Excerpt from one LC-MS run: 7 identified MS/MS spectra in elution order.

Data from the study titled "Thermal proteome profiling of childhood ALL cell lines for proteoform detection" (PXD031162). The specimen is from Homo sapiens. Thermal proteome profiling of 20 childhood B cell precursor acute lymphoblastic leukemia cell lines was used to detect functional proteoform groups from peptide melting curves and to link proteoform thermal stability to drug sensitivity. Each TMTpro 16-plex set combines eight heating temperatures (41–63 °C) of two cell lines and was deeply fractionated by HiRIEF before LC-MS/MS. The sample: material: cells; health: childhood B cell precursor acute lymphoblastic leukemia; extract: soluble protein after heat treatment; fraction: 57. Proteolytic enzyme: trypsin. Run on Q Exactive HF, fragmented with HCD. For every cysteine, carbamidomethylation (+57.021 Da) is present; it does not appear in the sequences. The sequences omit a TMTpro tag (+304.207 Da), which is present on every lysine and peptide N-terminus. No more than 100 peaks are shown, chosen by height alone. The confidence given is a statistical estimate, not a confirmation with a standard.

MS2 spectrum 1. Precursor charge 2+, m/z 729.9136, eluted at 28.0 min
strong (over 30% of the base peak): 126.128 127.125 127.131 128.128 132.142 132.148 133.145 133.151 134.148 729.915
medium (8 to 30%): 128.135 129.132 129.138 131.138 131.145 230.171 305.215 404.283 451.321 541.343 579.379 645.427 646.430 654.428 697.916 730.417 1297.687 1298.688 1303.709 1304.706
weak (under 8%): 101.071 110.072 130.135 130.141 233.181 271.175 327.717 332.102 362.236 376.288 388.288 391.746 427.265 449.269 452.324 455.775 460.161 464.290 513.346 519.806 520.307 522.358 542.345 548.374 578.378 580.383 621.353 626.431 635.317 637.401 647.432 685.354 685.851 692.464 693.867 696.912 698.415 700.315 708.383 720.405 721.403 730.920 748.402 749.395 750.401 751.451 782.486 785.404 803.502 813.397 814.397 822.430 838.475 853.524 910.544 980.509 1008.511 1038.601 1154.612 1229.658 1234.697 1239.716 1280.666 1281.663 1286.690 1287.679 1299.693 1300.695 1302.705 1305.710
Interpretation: GSATSNWK
How sure: very high
Source protein: Transcriptional repressor p66-alpha (GATAD2A, Q86YP4)
Location: 577-584
Order taken from the database: none
Interpreted peaks: 451.32 y1, 637.40 y2, 751.45 y3, 838.48 y4, 362.24 b1, 449.27 b2, 520.31 b3, 621.35 b4, 708.38 b5, 822.43 b6, 1008.51 b7, 980.51 a7, 721.40 precursor-NH3²⁺, 729.92 precursor²⁺, 305.22 intact tag, 126.13 reporter ion, 127.13 reporter ion, 127.13 reporter ion, 128.13 reporter ion, 128.14 reporter ion, 129.13 reporter ion, 129.14 reporter ion, 130.14 reporter ion, 130.14 reporter ion, 131.14 reporter ion, 131.15 reporter ion, 132.14 reporter ion, 132.15 reporter ion, 133.15 reporter ion, 133.15 reporter ion, 134.15 reporter ion, 452.32 y1+i, 730.42 precursor²⁺+i, 730.92 precursor²⁺+2i

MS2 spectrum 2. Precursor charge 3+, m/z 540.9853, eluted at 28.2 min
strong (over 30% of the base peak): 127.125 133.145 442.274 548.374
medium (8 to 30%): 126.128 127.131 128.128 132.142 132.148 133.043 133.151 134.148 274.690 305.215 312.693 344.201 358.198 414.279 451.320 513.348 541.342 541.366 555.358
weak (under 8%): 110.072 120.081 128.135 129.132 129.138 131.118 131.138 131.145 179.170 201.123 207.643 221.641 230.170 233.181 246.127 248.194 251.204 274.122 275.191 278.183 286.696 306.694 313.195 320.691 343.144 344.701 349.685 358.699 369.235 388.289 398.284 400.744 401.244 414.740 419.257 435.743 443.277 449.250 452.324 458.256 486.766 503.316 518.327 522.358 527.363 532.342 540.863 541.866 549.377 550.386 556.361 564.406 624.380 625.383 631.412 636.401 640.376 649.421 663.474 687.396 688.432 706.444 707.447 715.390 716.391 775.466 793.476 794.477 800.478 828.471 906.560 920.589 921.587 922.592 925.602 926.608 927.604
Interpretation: HLCISGTPK
How sure: very high
Source protein: Dual E2 ubiquitin-conjugating enzyme/E3 ubiquitin-protein ligase BIRC6 (BIRC6, Q9NR09)
Location: 2065-2073
Order taken from the database: none
Interpreted peaks: 451.32 y1, 548.37 y2, 274.69 y2²⁺, 649.42 y3, 706.44 y4, 793.48 y5, 906.56 y6, 442.27 b1, 221.64 b1²⁺, 555.36 b2, 278.18 b2²⁺, 715.39 b3, 358.20 b3²⁺, 828.47 b4, 414.74 b4²⁺, 458.26 b5²⁺, 486.77 b6²⁺, 631.41 y3-H2O, 688.43 y4-H2O, 775.47 y5-H2O, 449.25 b5-H2O²⁺, 414.28 a1, 527.36 a2, 687.40 a3, 800.48 a4, 201.12 int(IS), 246.13 int(LC-CO), 274.12 int(LC), 110.07 imm. H, 133.04 imm. C(cam), 305.22 intact tag, 126.13 reporter ion, 127.13 reporter ion, 127.13 reporter ion, 128.13 reporter ion, 128.14 reporter ion, 129.13 reporter ion, 129.14 reporter ion, 131.14 reporter ion, 131.15 reporter ion, 132.14 reporter ion, 132.15 reporter ion, 133.15 reporter ion, 133.15 reporter ion, 134.15 reporter ion, 275.19 y2²⁺+i, 358.70 b3²⁺+i, 443.28 b1+i, 452.32 y1+i, 549.38 y2+i, 556.36 b2+i, 707.45 y4+i, 716.39 b3+i, 794.48 y5+i

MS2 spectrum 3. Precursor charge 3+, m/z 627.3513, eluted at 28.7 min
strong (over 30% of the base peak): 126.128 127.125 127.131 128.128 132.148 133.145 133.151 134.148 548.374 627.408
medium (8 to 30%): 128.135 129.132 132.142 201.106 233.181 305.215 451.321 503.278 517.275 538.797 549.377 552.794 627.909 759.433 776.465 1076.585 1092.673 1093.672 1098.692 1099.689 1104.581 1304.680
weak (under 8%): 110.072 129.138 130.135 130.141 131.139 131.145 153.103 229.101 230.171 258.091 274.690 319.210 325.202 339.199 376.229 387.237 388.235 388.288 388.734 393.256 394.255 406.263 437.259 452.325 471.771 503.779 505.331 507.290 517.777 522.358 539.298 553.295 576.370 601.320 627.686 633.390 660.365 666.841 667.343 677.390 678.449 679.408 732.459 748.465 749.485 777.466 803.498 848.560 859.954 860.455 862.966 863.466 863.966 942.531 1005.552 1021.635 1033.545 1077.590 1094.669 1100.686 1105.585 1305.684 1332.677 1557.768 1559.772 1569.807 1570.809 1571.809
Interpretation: RSEVPCAPMPK
How sure: very high
Source protein: Ribonucleases P/MRP protein subunit POP1 (POP1, Q99575)
Location: 740-750
Order taken from the database: R1-E3
Interpreted peaks: 451.32 y1, 548.37 y2, 274.69 y2²⁺, 679.41 y3, 677.39 b3, 339.20 b3²⁺, 776.47 b4, 388.73 b4²⁺, 437.26 b5²⁺, 1033.55 b6, 517.28 b6²⁺, 1104.58 b7, 552.79 b7²⁺, 601.32 b8²⁺, 1332.68 b9, 666.84 b9²⁺, 660.37 b3-NH3, 759.43 b4-NH3, 748.47 a4, 1005.55 a6, 1076.59 a7, 1304.68 a9, 305.22 intact tag, 126.13 reporter ion, 127.13 reporter ion, 127.13 reporter ion, 128.13 reporter ion, 128.14 reporter ion, 129.13 reporter ion, 129.14 reporter ion, 130.14 reporter ion, 130.14 reporter ion, 131.14 reporter ion, 131.15 reporter ion, 132.14 reporter ion, 132.15 reporter ion, 133.15 reporter ion, 133.15 reporter ion, 134.15 reporter ion, 452.33 y1+i, 517.78 b6²⁺+i, 549.38 y2+i, 553.30 b7²⁺+i, 667.34 b9²⁺+i, 777.47 b4+i, 1077.59 a7+i, 1105.59 b7+i, 1305.68 a9+i

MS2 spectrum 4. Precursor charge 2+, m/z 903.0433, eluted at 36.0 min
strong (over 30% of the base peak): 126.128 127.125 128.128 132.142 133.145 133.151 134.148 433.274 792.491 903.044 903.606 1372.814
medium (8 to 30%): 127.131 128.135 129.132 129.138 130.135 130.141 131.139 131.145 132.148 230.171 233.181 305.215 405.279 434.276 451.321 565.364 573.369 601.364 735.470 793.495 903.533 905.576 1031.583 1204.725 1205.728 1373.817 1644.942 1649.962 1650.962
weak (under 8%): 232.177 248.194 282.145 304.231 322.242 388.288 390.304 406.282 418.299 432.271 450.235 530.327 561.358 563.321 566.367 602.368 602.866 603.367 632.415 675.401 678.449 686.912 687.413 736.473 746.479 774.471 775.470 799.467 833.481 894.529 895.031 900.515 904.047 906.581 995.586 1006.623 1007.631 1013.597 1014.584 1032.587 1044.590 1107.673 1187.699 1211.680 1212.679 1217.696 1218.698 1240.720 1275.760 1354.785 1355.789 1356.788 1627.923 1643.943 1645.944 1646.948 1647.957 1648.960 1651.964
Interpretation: QPAPTTIGGLNK
How sure: very high
Source protein: Microtubule-associated protein 4 (MAP4, P27816)
Location: 727-738
Order taken from the database: none
Interpreted peaks: 451.32 y1, 565.36 y2, 678.45 y3, 735.47 y4, 792.49 y5, 905.58 y6, 1006.62 y7, 1107.67 y8, 1204.73 y9, 1275.76 y10, 1372.81 y11, 686.91 y11²⁺, 433.27 b1, 530.33 b2, 601.36 b3, 799.47 b5, 900.52 b6, 1013.60 b7, 1240.72 b10, 1187.70 y9-NH3, 1355.79 y11-NH3, 995.59 b7-H2O, 405.28 a1, 573.37 a3, 894.53 precursor-NH3²⁺, 903.04 precursor²⁺, 305.22 intact tag, 126.13 reporter ion, 127.13 reporter ion, 127.13 reporter ion, 128.13 reporter ion, 128.14 reporter ion, 129.13 reporter ion, 129.14 reporter ion, 130.14 reporter ion, 130.14 reporter ion, 131.14 reporter ion, 131.15 reporter ion, 132.14 reporter ion, 132.15 reporter ion, 133.15 reporter ion, 133.15 reporter ion, 134.15 reporter ion, 406.28 a1+i, 434.28 b1+i, 566.37 y2+i, 602.37 b3+i, 603.37 b3+2i, 687.41 y11²⁺+i, 736.47 y4+i, 793.50 y5+i, 895.03 precursor-NH3²⁺+i, 906.58 y6+i, 1007.63 y7+i, 1205.73 y9+i, 1356.79 y11-NH3+i, 1373.82 y11+i

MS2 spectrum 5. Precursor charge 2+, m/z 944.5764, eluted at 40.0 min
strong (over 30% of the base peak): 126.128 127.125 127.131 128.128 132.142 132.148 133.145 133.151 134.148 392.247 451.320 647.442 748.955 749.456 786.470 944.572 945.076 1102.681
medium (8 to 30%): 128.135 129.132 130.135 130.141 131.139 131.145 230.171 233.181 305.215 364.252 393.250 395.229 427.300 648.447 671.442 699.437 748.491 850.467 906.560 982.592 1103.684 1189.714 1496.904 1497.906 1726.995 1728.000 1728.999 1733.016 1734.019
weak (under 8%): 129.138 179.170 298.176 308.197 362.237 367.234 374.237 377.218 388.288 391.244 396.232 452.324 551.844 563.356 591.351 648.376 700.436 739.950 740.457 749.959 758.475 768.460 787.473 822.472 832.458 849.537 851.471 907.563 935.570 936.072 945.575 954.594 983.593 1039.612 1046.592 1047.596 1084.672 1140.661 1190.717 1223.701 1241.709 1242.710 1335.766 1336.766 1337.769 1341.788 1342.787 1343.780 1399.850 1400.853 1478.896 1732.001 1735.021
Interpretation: SPPLSPVGTTPVK
How sure: very high
Source protein: Ashwin (C2orf49, Q9BVC5)
Location: 189-201
Order taken from the database: P3-L4, P6-V7, P11-V12
Interpreted peaks: 451.32 y1, 647.44 y3, 748.49 y4, 849.54 y5, 906.56 y6, 1102.68 y8, 551.84 y8²⁺, 1189.71 y9, 1399.85 y11, 1496.90 y12, 748.96 y12²⁺, 392.25 b1, 699.44 b4, 786.47 b5, 982.59 b7, 1039.61 b8, 1140.66 b9, 1241.71 b10, 1084.67 y8-H2O, 1478.90 y12-H2O, 739.95 y12-H2O²⁺, 768.46 b5-H2O, 1223.70 b10-H2O, 364.25 a1, 671.44 a4, 758.48 a5, 954.59 a7, 935.57 precursor-H2O²⁺, 944.57 precursor²⁺, 298.18 int(PLS), 308.20 int(PPL), 395.23 int(PPLS), 591.35 int(PPLSPV), 305.22 intact tag, 126.13 reporter ion, 127.13 reporter ion, 127.13 reporter ion, 128.13 reporter ion, 128.14 reporter ion, 129.13 reporter ion, 129.14 reporter ion, 130.14 reporter ion, 130.14 reporter ion, 131.14 reporter ion, 131.15 reporter ion, 132.14 reporter ion, 132.15 reporter ion, 133.15 reporter ion, 133.15 reporter ion, 134.15 reporter ion, 393.25 b1+i, 396.23 int(PPLS)+i, 452.32 y1+i, 648.45 y3+i, 700.44 b4+i, 740.46 y12-H2O²⁺+i, 749.46 y12²⁺+i, 749.96 y12²⁺+2i, 787.47 b5+i, 907.56 y6+i, 936.07 precursor-H2O²⁺+i, 945.08 precursor²⁺+i, 945.58 precursor²⁺+2i, 983.59 b7+i, 1103.68 y8+i, 1190.72 y9+i, 1242.71 b10+i, 1400.85 y11+i, 1497.91 y12+i

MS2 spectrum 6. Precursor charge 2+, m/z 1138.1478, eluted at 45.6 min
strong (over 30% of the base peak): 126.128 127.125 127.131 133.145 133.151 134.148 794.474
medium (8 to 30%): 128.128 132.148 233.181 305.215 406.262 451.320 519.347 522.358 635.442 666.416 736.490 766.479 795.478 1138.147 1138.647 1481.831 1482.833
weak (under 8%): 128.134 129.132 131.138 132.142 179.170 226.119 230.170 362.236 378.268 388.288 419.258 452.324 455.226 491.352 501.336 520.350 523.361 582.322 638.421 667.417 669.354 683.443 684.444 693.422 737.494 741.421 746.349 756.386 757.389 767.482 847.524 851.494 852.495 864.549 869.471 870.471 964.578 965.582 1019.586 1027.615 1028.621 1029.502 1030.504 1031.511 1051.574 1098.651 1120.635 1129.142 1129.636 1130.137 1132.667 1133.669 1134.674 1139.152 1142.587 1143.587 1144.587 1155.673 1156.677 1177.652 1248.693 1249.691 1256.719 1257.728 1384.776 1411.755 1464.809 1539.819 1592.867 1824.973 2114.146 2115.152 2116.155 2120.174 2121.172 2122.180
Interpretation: TLFQPQTGAYQTLAK
How sure: very high
Source protein: Protein transport protein Sec24C (SEC24C, P53992)
Location: 671-685
Order taken from the database: none
Interpreted peaks: 451.32 y1, 522.36 y2, 635.44 y3, 736.49 y4, 864.55 y5, 1027.62 y6, 1098.65 y7, 1155.67 y8, 1256.72 y9, 1384.78 y10, 1481.83 y11, 741.42 y11²⁺, 406.26 b1, 519.35 b2, 666.42 b3, 794.47 b4, 1019.59 b6, 1120.64 b7, 1177.65 b8, 1248.69 b9, 1411.76 b10, 1539.82 b11, 1824.97 b14, 847.52 y5-NH3, 1464.81 y11-NH3, 1592.87 y12-NH3, 501.34 b2-H2O, 378.27 a1, 491.35 a2, 638.42 a3, 766.48 a4, 1129.14 precursor-H2O²⁺, 1129.64 precursor-NH3²⁺, 1138.15 precursor²⁺, 226.12 int(QP), 455.23 int(QPQT), 305.22 intact tag, 126.13 reporter ion, 127.13 reporter ion, 127.13 reporter ion, 128.13 reporter ion, 128.13 reporter ion, 129.13 reporter ion, 131.14 reporter ion, 132.14 reporter ion, 132.15 reporter ion, 133.15 reporter ion, 133.15 reporter ion, 134.15 reporter ion, 452.32 y1+i, 520.35 b2+i, 523.36 y2+i, 667.42 b3+i, 737.49 y4+i, 767.48 a4+i, 795.48 b4+i, 1028.62 y6+i, 1130.14 precursor-NH3²⁺+i, 1138.65 precursor²⁺+i, 1139.15 precursor²⁺+2i, 1156.68 y8+i, 1249.69 b9+i, 1257.73 y9+i, 1482.83 y11+i
Likely interfering peptide: NYSSICLPAIGTGNAK (2+, m/z 1137.62): 582.32 b2, 669.35 b3, 693.42 y4, 756.39 b4, 851.49 y6, 869.47 b5, 964.58 y7, 1029.50 b6, 1132.67 y9, 1142.59 b7

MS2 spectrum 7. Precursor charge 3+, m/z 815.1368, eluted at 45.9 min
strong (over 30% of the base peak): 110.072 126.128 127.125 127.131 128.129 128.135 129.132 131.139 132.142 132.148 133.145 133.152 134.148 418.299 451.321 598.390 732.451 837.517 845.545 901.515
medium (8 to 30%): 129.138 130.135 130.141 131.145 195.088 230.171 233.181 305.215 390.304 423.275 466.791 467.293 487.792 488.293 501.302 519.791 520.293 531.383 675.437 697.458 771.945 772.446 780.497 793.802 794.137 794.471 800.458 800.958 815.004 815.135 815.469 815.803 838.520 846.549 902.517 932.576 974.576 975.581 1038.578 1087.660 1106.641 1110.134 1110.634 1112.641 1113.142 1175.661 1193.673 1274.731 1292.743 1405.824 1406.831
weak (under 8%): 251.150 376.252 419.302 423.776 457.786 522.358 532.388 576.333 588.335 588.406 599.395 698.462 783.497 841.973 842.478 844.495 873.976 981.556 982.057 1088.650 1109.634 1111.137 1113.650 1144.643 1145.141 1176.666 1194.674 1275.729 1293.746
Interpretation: ILGSGISSSSVLHGM[+15.9949]VFK
How sure: very high
Source protein: T-complex protein 1 subunit theta (CCT8, P50990)
Location: 207-224
Order taken from the database: G5-I6
Interpreted peaks: 451.32 y1, 598.39 y2, 697.46 y3, 844.50 y4, 901.52 y5, 1038.58 y6, 519.79 y6²⁺, 576.33 y7²⁺, 418.30 b1, 531.38 b2, 588.41 b3, 675.44 b4, 845.55 b6, 932.58 b7, 1106.64 b9, 1193.67 b10, 1292.74 b11, 1405.82 b12, 771.95 b13²⁺, 800.46 b14²⁺, 873.98 b15²⁺, 780.50 y4-CH4SO, 837.52 y5-CH4SO, 974.58 y6-CH4SO, 487.79 y6-CH4SO²⁺, 1087.66 y7-CH4SO, 1175.66 b10-H2O, 1274.73 b11-H2O, 390.30 a1, 793.80 precursor-CH4SO³⁺, 815.14 precursor³⁺, 195.09 int(HG), 251.15 int(LH), 110.07 imm. H, 305.22 intact tag, 126.13 reporter ion, 127.13 reporter ion, 127.13 reporter ion, 128.13 reporter ion, 128.14 reporter ion, 129.13 reporter ion, 129.14 reporter ion, 130.14 reporter ion, 130.14 reporter ion, 131.14 reporter ion, 131.15 reporter ion, 132.14 reporter ion, 132.15 reporter ion, 133.15 reporter ion, 133.15 reporter ion, 134.15 reporter ion, 419.30 b1+i, 488.29 y6-CH4SO²⁺+i, 520.29 y6²⁺+i, 532.39 b2+i, 599.40 y2+i, 698.46 y3+i, 772.45 b13²⁺+i, 794.14 precursor-CH4SO³⁺+i, 794.47 precursor-CH4SO³⁺+2i, 800.96 b14²⁺+i, 815.47 precursor³⁺+i, 815.80 precursor³⁺+2i, 838.52 y5-CH4SO+i, 846.55 b6+i, 902.52 y5+i, 975.58 y6-CH4SO+i, 1176.67 b10-H2O+i, 1194.67 b10+i, 1275.73 b11-H2O+i, 1293.75 b11+i, 1406.83 b12+i